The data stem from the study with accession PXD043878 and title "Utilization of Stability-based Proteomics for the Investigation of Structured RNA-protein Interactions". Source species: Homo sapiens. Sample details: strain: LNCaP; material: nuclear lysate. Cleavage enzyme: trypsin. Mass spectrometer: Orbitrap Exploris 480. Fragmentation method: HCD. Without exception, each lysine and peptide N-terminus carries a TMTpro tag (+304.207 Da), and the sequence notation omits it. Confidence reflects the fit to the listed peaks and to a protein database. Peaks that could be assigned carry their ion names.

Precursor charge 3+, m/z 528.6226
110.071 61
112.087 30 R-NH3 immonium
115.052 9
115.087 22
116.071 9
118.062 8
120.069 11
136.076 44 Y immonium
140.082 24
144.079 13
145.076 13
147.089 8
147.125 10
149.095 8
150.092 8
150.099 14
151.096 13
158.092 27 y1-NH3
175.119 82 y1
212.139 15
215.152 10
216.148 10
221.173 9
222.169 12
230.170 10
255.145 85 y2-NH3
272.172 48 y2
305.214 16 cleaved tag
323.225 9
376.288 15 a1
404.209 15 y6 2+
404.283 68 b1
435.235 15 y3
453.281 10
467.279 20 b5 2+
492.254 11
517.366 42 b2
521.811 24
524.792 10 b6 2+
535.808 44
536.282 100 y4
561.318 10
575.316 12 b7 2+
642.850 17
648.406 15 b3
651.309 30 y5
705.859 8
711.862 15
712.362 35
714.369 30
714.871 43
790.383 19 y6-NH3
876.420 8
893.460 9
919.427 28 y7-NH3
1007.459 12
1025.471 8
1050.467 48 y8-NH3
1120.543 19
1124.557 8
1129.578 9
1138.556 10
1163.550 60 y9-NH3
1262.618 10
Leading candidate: VIMERDTYPR (0.99)
Modifications: only the fixed ones
Formula: C63[13C]7H115N17[15N]2O20S
Error: -0.1 ppm
Cleavages seen: 9 of 9
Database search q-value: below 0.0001
Species: Homo sapiens
Precursor neutral mass: 1582.846 Da
Order not fixed by the main ion series: none